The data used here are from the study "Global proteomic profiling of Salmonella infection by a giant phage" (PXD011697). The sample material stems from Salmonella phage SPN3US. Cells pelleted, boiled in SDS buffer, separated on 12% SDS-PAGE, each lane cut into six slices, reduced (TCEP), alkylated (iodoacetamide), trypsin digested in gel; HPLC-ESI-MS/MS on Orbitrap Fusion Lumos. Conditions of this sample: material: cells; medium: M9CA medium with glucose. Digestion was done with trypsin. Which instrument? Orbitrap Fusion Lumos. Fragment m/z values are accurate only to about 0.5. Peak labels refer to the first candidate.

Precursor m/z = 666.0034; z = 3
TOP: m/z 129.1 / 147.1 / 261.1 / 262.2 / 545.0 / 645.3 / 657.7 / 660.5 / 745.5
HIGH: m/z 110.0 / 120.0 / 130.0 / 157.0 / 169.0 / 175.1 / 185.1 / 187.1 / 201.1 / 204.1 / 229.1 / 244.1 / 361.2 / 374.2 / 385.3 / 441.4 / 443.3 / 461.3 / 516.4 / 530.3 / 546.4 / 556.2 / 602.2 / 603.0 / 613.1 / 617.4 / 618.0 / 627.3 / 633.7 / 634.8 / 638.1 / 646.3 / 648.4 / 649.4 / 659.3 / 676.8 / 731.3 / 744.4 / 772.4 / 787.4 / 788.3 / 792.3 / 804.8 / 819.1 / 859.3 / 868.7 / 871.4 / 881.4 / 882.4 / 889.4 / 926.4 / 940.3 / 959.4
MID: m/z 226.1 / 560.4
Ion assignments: 110.0 imm. H | 120.0 imm. F | 129.1 a1 or y1-H2O | 147.1 y1 | 244.1 y2-H2O | 361.2 y3 | 441.4 y7^2 | 530.3 b5 | 627.3 b11^2 or y5-H2O | 645.3 y5 | 646.3 y5+i | 659.3 b6 | 676.8 b12^2 | 744.4 y6 | 787.4 b7 | 881.4 y7
Peptide candidates:
1. RNTASEQVTQHVHFVDK, near certain
Modifications: none
Calculated monoisotopic mass: 1994.9922 Da
Mass error: -1.9 ppm
Intensity explained: 31%
Measured neutral mass: 1994.988 Da
Residues whose order the peaks leave open: R1-S5, V8-Q10, H13-F14, V15-D16